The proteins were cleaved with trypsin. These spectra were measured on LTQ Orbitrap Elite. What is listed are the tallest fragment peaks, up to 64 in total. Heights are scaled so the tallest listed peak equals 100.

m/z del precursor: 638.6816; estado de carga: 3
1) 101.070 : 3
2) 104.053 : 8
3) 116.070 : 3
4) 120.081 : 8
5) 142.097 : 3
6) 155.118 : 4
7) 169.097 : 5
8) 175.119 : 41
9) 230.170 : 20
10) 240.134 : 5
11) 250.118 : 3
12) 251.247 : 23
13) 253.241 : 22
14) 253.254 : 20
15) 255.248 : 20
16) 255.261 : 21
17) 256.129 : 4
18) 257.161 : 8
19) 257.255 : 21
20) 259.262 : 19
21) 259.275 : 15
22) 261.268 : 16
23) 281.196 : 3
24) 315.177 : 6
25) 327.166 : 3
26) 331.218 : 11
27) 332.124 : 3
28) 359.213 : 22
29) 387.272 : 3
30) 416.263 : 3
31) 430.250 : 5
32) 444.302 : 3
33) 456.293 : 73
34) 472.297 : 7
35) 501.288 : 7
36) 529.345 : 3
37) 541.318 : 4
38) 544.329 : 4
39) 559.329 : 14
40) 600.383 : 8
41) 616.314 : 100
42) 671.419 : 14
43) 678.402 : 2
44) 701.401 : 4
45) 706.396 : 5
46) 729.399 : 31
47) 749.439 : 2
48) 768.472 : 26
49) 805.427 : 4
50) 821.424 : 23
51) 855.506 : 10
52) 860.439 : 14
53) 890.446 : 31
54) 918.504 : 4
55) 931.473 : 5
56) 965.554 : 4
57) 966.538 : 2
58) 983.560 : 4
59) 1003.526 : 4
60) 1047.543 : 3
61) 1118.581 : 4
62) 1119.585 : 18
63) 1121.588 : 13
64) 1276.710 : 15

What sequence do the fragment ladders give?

With a charge of 3+, the precursor at m/z 638.6816 amounts to 1913.023 Da as a neutral molecule.

The y series goes from the C-terminus, and its starting value is water plus a proton (19.018):
y1 175.119: +156.101 = R
y3 416.263: +241.144 = a gap (could be L/I + Q, in either order)
y4 529.345: +113.082 = L/I
y5 600.383: +71.038 = A
y6 671.419: +71.036 = A
y7 768.472: +97.053 = P
y8 855.506: +87.034 = S
y9 983.560: +128.054 = Q
Difference between MH+ and the last y ion: 930.47 = an open gap

b series | from N-terminus | start H+ (1.007):
b1 359.213: +358.206 = E with the terminal +229.16
b2 430.250: +71.037 = A
b3 501.288: +71.038 = A
b4 616.314: +115.026 = D
b5 729.399: +113.085 = L/I
b6 860.439: +131.040 = M
b7 931.473: +71.034 = A

Putting the steps together: [TMT6plex]-EAADLMAQSPAAL<241.144>R. This is not a full sequence. L stands for leucine or isoleucine, which have the same mass.

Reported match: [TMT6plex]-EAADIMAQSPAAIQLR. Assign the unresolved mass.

Gap 241.144 -> QL (241.143)
The whole peptide comes to 1913.024 Da, against 1913.023 measured.

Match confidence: 99%
Peak labels: 175.12 y1, 416.26 y3, 529.35 y4, 600.38 y5, 671.42 y6, 768.47 y7, 855.51 y8, 983.56 y9, 359.21 b1, 430.25 b2, 501.29 b3, 616.31 b4, 729.40 b5, 860.44 b6, 931.47 b7, 965.55 y9-H2O, 966.54 y9-NH3, 331.22 a1, 701.40 a5, 240.13 internal PAA, 256.13 internal SPA, 327.17 internal SPAA, 101.07 Imm-Q, 104.05 Imm-M, 230.17 whole tag